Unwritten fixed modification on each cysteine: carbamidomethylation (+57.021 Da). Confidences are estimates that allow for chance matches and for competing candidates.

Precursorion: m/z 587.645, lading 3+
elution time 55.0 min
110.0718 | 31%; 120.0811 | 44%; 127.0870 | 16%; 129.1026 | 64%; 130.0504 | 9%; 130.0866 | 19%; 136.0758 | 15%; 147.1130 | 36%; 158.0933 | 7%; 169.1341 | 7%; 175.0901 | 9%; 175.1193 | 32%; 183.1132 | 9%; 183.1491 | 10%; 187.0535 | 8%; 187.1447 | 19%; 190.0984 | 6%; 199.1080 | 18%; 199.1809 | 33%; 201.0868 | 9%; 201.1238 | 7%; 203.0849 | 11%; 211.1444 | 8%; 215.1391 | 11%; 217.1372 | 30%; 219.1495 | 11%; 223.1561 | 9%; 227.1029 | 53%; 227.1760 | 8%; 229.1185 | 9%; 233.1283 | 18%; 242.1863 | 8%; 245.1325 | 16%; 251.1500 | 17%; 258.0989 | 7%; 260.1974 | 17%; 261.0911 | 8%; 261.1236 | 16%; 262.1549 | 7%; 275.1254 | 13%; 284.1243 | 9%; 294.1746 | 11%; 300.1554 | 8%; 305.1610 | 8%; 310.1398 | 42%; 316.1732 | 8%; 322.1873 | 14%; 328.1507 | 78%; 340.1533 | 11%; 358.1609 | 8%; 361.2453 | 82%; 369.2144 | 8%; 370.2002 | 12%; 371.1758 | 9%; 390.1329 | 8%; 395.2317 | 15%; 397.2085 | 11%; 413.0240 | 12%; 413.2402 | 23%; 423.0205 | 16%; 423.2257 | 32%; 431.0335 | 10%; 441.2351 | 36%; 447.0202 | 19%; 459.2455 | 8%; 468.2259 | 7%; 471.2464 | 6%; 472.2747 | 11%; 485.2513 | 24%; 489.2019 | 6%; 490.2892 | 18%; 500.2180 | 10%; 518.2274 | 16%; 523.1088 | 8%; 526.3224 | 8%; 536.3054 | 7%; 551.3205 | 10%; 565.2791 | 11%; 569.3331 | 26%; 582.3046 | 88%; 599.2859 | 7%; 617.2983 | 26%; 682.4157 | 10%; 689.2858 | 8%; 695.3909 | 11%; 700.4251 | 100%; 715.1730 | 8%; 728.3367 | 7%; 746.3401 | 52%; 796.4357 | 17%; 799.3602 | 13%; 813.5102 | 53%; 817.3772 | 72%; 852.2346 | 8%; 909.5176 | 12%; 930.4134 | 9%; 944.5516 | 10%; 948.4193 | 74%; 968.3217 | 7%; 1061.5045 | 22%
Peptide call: KMEEVEAMLLPETLK
ID confidence: high
PTMs: none
Chemical formula: C77H133N17O25S2
Bonds covered: 11 of 14
Assigned peaks:
700.4251,y6
361.2453,y3
328.1507,internal PET
948.4193,b8
817.3772,b7
129.1026,y1-H2O
813.5102,y7
746.3401,b6
310.1398,internal PET-H2O
441.2351,internal LPET
147.1130,y1
617.2983,b5
569.3331,y5-H2O
1061.5045,b9
130.0866,y1-NH3
490.2892,y4
260.1974,y2
518.2274,b4
799.3602,b7-H2O
472.2747,y4-H2O
294.1746,y5++
340.1533,internal EEV-H2O
500.2180,b4-H2O
682.4157,y6-H2O
944.5516,y8
930.4134,b8-H2O
371.1758,b3-H2O
390.1329,internal MEE
300.1554,internal VEA
242.1863,y2-H2O
358.1609,internal EEV
599.2859,b5-H2O
728.3367,b6-H2O
489.2019,internal MEEV

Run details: The sample material stems from Homo sapiens. Fragmentation method: HCD.